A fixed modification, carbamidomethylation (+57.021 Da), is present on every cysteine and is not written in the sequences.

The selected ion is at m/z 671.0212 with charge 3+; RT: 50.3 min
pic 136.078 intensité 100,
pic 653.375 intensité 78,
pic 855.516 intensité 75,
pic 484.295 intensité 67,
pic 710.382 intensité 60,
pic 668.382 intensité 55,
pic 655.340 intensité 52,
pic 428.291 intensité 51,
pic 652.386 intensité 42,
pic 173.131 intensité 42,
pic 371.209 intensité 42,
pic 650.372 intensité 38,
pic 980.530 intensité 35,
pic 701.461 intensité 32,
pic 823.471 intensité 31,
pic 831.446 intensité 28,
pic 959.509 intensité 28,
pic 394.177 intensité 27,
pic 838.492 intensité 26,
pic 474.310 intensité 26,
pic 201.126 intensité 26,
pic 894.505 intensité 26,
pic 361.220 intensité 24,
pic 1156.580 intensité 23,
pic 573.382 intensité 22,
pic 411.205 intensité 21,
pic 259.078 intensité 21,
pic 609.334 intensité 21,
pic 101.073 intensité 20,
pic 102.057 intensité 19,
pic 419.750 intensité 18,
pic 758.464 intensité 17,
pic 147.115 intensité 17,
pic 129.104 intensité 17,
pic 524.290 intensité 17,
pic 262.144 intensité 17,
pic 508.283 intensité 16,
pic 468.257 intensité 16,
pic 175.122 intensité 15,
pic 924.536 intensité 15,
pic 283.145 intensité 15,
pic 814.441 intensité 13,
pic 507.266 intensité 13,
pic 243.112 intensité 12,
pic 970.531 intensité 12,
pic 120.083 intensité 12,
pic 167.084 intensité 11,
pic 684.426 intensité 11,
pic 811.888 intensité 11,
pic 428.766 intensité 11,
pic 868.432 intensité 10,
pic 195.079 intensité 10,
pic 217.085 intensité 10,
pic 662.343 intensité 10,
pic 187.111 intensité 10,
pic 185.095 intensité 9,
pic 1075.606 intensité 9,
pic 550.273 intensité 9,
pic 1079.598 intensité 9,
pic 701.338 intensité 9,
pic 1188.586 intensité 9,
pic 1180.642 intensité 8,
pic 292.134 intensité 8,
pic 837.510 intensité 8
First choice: SLEKNELSSEAITTFVDK, probability 0.99
Elemental formula: C87H143N21O33; Calculated monoisotopic mass: 2010.0157 Da; Explained intensity: 21%; Cleavages seen: 9 of 17; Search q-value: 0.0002
Peak assignments: y_1 = 147.115, y_2 = 262.144, y_4 = 508.283, y_5 = 609.334, y_6 = 710.382, y_7 = 823.471, y_8 = 894.505, b_2 = 201.126, b_7 = 814.441, b_11 = 1188.586, y_1-H2O = 129.104, b_10-H2O++ = 550.273, a_2 = 173.131, imm(E) = 102.057, imm(F) = 120.083

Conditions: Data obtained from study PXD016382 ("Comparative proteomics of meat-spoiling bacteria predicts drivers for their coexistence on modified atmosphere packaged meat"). Recorded for this sample: material: bacterial cells; medium: meat simulation medium; time: exponential growth phase. Enzyme used for proteolysis: trypsin. The peptide ions were fragmented by HCD; the mass spectrometer was Q Exactive HF-X.